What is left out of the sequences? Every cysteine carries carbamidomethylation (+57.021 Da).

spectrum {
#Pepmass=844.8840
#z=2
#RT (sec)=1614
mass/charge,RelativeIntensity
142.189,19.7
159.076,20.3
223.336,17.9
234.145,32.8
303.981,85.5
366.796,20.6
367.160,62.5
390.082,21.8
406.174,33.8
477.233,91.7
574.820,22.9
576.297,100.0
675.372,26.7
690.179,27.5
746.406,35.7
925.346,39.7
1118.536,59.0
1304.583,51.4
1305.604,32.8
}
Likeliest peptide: EPGTGEENEAVVNESK [0.90]
Chemical formula: C68H109N19O31
Calculated monoisotopic mass: 1687.7537 Da
Precursor mass error: -0.1 ppm
Matched intensity: 65%
Bonds covered: 7 of 15
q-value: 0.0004
Protein match: CAAX prenyl protease (zmpste24, Q802Z1)
Position in protein: 292-307
Measured neutral mass: 1687.753 Da
Residues the ladder does not order: E1-T4, G5-E6, E7-E9, N13-E14, S15-K16
Assigned peaks:
m/z 159.08: internal GT
m/z 234.15: y2
m/z 367.16: b4-H2O
m/z 477.23: y4
m/z 576.30: y5
m/z 675.37: y6
m/z 746.41: y7
m/z 925.35: b9-H2O
m/z 1118.54: y10
m/z 1304.58: y12

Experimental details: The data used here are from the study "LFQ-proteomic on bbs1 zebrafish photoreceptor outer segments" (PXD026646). The biological material was derived from Danio rerio. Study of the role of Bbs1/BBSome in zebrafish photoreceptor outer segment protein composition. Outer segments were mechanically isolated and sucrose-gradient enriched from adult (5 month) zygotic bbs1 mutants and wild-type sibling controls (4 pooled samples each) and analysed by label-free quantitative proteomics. Conditions of this sample: material: photoreceptor outer segments (retina); genotype: bbs1 knockout; time: adult, 5 months; extract: sucrose gradient enriched outer segments. Proteolysis: trypsin. Instrument used: Q Exactive HF. Fragmentation used: HCD.